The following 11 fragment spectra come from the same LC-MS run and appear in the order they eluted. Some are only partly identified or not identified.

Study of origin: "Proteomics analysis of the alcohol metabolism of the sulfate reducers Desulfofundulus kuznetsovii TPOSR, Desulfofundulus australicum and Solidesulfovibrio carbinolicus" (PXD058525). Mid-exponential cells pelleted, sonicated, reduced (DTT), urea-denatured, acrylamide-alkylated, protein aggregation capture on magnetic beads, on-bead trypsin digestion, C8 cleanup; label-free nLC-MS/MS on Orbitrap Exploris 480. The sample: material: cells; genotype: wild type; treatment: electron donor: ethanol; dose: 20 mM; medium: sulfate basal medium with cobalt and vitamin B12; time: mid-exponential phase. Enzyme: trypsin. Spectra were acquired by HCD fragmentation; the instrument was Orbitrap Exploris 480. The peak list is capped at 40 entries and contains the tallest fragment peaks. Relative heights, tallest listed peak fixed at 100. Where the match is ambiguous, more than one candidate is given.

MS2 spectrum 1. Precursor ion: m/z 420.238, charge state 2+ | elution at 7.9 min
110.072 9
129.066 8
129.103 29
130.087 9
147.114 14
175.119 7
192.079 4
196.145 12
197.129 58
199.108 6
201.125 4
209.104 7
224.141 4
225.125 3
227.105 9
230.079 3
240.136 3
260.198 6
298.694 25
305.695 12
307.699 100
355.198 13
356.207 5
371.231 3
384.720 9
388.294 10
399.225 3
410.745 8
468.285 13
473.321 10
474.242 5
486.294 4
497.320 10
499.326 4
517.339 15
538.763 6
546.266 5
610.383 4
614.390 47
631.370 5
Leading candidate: AHELLEK (fairly high, 90%)
Formula: C37H62N10O12 | Calculated monoisotopic mass: 838.4549 Da
Identified fragments: [(110.072, "H immonium"), (129.103, "y1-H2O"), (130.087, "y1-NH3"), (147.114, "y1"), (209.104, "b2"), (371.231, "y3-H2O"), (384.720, "y6++"), (631.370, "y5")]

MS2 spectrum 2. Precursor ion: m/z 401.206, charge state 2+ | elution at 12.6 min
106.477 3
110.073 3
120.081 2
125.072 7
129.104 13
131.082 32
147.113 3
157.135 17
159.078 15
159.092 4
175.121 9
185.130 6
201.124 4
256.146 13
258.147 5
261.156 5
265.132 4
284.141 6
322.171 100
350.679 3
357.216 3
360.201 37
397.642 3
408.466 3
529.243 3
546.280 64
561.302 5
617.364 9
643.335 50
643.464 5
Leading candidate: SAPWGQR (high, 98%)
Formula: C35H52N12O10 | Calculated monoisotopic mass: 800.3929 Da
Identified fragments: [(131.082, "a2"), (159.078, "b2"), (159.092, "W immonium"), (175.121, "y1"), (256.146, "int(PW-CO)"), (265.132, "y4-NH3++"), (284.141, "int(PW)"), (322.171, "y5++"), (360.201, "y3"), (546.280, "y4"), (643.335, "y5")]

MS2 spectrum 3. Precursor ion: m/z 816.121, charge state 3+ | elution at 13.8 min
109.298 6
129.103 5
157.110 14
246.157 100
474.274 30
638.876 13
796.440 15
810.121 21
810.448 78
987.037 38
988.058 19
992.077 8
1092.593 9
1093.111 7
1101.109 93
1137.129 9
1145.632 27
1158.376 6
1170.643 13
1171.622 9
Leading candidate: RPAAAARPSGAAAKPASGVGIDLDAR (low, 60%)
Identified fragments: [(157.110, "y1-H2O"), (246.157, "y2"), (474.274, "y4"), (638.876, "b14++"), (810.121, "precursor-H2O+++"), (810.448, "precursor-NH3+++"), (1092.593, "b24-NH3++"), (1101.109, "b24++"), (1137.129, "y25-NH3++"), (1145.632, "y25++"), (1170.643, "y12")]

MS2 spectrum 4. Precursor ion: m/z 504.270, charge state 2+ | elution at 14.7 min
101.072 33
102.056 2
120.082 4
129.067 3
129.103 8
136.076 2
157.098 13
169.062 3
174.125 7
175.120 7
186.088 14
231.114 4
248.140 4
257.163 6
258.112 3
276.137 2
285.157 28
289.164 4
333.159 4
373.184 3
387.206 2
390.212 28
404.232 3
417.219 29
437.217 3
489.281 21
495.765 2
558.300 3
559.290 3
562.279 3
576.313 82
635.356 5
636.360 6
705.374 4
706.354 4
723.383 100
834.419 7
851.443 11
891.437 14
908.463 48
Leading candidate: VGQFSVTNR (high, 99%)
Formula: C43H70N14O14 | Calculated monoisotopic mass: 1006.5196 Da
Identified fragments: [(101.072, "Q immonium"), (120.082, "F immonium"), (129.103, "a2"), (157.098, "b2"), (175.120, "y1"), (186.088, "int(GQ)"), (248.140, "int(QF-CO)"), (257.163, "a3"), (276.137, "int(QF)"), (285.157, "b3"), (289.164, "y2"), (333.159, "int(GQF)"), (373.184, "y3-NH3"), (390.212, "y3"), (417.219, "y7-H2O++"), (489.281, "y4"), (558.300, "y5-H2O"), (559.290, "y5-NH3"), (576.313, "y5"), (705.374, "y6-H2O"), (706.354, "y6-NH3"), (723.383, "y6"), (834.419, "y7-NH3"), (851.443, "y7"), (891.437, "y8-NH3"), (908.463, "y8")]

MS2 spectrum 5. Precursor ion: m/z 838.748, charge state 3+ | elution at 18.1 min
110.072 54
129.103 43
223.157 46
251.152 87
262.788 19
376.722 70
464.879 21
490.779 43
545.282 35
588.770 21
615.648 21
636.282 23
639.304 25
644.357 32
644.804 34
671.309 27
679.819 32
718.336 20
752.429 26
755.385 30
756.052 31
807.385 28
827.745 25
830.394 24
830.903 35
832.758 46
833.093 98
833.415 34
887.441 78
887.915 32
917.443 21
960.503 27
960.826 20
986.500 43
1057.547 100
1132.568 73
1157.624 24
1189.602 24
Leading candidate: QRELENM(+15.99)AGNQAVAVNEVANNAR (fairly high, 90%)
Formula: C100H168N36O38S | Calculated monoisotopic mass: 2513.2041 Da
Identified fragments: [(545.282, "y5"), (639.304, "b5-NH3"), (644.357, "y6"), (671.309, "b12-NH3++"), (679.819, "b12++"), (755.385, "y7-H2O"), (832.758, "precursor-H2O+++"), (833.093, "precursor-H2O+++ iso1"), (887.441, "y8"), (986.500, "y9"), (1057.547, "y10")]

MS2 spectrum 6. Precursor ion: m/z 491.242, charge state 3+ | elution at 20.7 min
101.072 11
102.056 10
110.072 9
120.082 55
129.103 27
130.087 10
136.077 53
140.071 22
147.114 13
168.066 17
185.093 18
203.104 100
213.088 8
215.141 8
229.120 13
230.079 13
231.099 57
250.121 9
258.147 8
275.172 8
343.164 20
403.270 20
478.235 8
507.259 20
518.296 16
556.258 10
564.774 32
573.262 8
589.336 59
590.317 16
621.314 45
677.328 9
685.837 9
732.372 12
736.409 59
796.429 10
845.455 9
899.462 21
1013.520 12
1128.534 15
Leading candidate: TELDNYFADKQK (high, 99%)
Formula: C65H98N16O23 | Calculated monoisotopic mass: 1470.6991 Da
Identified fragments: [(101.072, "Q immonium"), (102.056, "E immonium"), (120.082, "F immonium"), (129.103, "y1-H2O"), (130.087, "y1-NH3"), (136.077, "Y immonium"), (147.114, "y1"), (203.104, "a2"), (213.088, "b2-H2O"), (229.120, "int(LD)"), (230.079, "int(DN)"), (231.099, "b2"), (258.147, "y2-NH3"), (275.172, "y2"), (343.164, "int(LDN)"), (403.270, "y3"), (507.259, "y8++"), (518.296, "y4"), (556.258, "y9-NH3++"), (564.774, "y9++"), (573.262, "b5"), (589.336, "y5"), (621.314, "y10++"), (677.328, "y11-NH3++"), (685.837, "y11++"), (736.409, "y6"), (899.462, "y7"), (1013.520, "y8"), (1128.534, "y9")]

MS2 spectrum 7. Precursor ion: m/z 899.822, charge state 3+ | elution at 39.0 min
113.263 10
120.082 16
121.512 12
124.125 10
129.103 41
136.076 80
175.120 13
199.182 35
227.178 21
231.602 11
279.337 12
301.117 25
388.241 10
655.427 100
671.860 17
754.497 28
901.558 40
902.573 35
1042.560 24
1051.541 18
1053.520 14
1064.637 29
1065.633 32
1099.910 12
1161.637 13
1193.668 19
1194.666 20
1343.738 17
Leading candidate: LIADFKPDAAIADYEYFVPIAAKR (fairly high, 90%)
Formula: C128H193N29O35 | Calculated monoisotopic mass: 2696.4214 Da
Identified fragments: [(120.082, "F immonium"), (136.076, "Y immonium"), (175.120, "y1"), (199.182, "a2"), (227.178, "b2"), (655.427, "y6"), (754.497, "y7"), (901.558, "y8"), (1042.560, "b10"), (1064.637, "y9"), (1065.633, "y9 iso1"), (1193.668, "y10"), (1194.666, "y10 iso1")]

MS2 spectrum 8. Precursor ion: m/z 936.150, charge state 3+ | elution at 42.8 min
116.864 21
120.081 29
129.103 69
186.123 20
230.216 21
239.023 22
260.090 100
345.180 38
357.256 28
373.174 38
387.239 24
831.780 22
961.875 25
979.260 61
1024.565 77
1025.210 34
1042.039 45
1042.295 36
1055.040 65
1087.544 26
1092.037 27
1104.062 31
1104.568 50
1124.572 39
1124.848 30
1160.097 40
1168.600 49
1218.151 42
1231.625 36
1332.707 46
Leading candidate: SGDLVQVTFNYHLTPAGLMFEEPLK (fairly high, 90%)
Formula: C129H196N30O38S | Calculated monoisotopic mass: 2805.4048 Da
Identified fragments: [(120.081, "F immonium"), (129.103, "y1-H2O"), (260.090, "b3"), (345.180, "a4"), (357.256, "y3"), (373.174, "b4"), (1087.544, "b20-H2O++"), (1104.062, "y19++"), (1104.568, "y19++ iso1"), (1231.625, "y11"), (1332.707, "y12")]

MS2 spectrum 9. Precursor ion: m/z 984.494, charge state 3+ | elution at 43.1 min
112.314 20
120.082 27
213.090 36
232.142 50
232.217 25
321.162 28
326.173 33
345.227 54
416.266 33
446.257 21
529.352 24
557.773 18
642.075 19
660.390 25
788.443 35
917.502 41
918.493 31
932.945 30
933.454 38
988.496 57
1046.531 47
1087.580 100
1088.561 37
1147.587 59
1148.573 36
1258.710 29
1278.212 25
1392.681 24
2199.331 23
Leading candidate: VTGKADSTVEVPDLFNMTEEQMLALGR (fairly high, 90%)
Formula: C126H207N33O44S2 | Calculated monoisotopic mass: 2950.4416 Da
Identified fragments: [(120.082, "F immonium"), (213.090, "int(PD)"), (232.142, "y2"), (321.162, "b7-H2O++"), (326.173, "int(EVP)"), (345.227, "y3"), (416.266, "y4"), (529.352, "y5"), (660.390, "y6"), (788.443, "y7"), (917.502, "y8"), (932.945, "y16++"), (933.454, "y16++ iso1"), (988.496, "b10"), (1046.531, "y9"), (1087.580, "b11"), (1147.587, "y10"), (1392.681, "y12")]

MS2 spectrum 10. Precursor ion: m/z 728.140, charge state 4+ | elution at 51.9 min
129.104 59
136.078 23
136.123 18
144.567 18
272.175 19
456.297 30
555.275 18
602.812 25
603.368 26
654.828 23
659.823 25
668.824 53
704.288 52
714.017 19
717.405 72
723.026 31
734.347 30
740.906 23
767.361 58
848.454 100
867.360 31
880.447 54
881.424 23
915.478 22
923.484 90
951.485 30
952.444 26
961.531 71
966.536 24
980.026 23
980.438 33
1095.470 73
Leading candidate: ELLESYVKRLEELENLALDFDGVSK (low, 60%)
Identified fragments: [(129.104, "y1-H2O"), (136.078, "Y immonium"), (767.361, "y7"), (880.447, "y8"), (923.484, "b15++"), (951.485, "y9"), (980.026, "b16++")]
Probably mixed in: DRMWDYLDKLMNFALPR/3 at m/z 728.70, with y2 272.175, y4 456.297, y5 603.368, b5 704.288, y6 717.405, y7 848.454, y8 961.531, b7 980.438

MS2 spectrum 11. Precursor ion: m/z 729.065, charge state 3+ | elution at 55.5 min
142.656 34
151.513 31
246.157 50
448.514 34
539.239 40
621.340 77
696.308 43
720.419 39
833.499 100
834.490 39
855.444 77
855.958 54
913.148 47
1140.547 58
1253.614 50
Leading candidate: ITNHIMDLSDLVLVLFDAR (fairly high, 90%)
Formula: C98H161N25O29S | Calculated monoisotopic mass: 2184.1613 Da
Identified fragments: [(246.157, "y2"), (621.340, "y5"), (720.419, "y6"), (833.499, "y7"), (1140.547, "b10"), (1253.614, "b11")]